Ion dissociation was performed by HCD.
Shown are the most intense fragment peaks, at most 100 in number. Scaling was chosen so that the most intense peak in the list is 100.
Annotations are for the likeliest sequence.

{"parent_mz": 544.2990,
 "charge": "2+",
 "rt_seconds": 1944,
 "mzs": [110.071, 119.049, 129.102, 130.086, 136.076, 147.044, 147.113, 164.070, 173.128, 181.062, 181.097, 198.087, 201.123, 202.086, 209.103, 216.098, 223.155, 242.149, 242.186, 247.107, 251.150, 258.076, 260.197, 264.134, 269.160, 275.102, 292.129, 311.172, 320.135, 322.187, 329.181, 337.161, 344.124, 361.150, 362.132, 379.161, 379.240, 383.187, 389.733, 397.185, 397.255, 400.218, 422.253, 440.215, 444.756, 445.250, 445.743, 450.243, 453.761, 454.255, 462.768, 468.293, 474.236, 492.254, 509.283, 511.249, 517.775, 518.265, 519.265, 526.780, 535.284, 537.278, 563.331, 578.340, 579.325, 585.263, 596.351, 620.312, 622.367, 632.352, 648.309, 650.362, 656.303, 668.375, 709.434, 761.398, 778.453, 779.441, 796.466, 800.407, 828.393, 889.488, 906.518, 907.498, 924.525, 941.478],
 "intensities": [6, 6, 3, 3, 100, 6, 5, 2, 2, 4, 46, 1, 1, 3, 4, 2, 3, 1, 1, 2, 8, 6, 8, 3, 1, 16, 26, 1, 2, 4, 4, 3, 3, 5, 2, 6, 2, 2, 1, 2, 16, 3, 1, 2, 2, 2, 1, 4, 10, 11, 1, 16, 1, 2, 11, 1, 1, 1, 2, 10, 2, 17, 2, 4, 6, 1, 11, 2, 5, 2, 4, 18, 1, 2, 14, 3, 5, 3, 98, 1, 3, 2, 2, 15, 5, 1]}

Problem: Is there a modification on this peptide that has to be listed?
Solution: No, none to report.

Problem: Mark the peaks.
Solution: 147.113 y1 | 260.197 y2 | 397.255 y3 | 468.293 y4 | 596.351 y5 | 709.434 y6 | 796.466 y7 | 924.525 y8 | 462.768 y8++ | 292.129 b2 | 379.161 b3 | 828.393 b7 | 941.478 b8 | 129.102 y1-H2O | 130.086 y1-NH3 | 242.186 y2-H2O | 579.325 y5-NH3 | 778.453 y7-H2O | 779.441 y7-NH3 | 389.733 y7-H2O++ | 906.518 y8-H2O | 907.498 y8-NH3 | 453.761 y8-H2O++ | 454.255 y8-NH3++ | 275.102 b2-NH3 | 361.150 b3-H2O | 362.132 b3-NH3 | 474.236 b4-H2O | 264.134 a2 | 800.407 a7 | 173.128 int. SL-CO | 198.087 int. QS-H2O | 201.123 int. SL | 209.103 int. AH | 216.098 int. QS | 223.155 int. HL-CO | 242.149 int. LQ | 251.150 int. HL | 311.172 int. QSL-H2O | 322.187 int. AHL | 329.181 int. QSL | 337.161 int. QAH | 400.218 int. SLQA | 450.243 int. LQAH | 110.071 imm. H | 136.076 imm. Y

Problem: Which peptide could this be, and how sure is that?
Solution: YQSLQAHLK
Match confidence: 99%

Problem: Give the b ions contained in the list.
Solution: b2, b3, b7 and b8.

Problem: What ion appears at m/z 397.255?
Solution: The peak at m/z 397.255 is assigned to y3, which represents the last 3 residues (HLK), charge 1+.

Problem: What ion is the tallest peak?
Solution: At m/z 136.076 the ion is imm. Y, which denotes the immonium ion of tyrosine.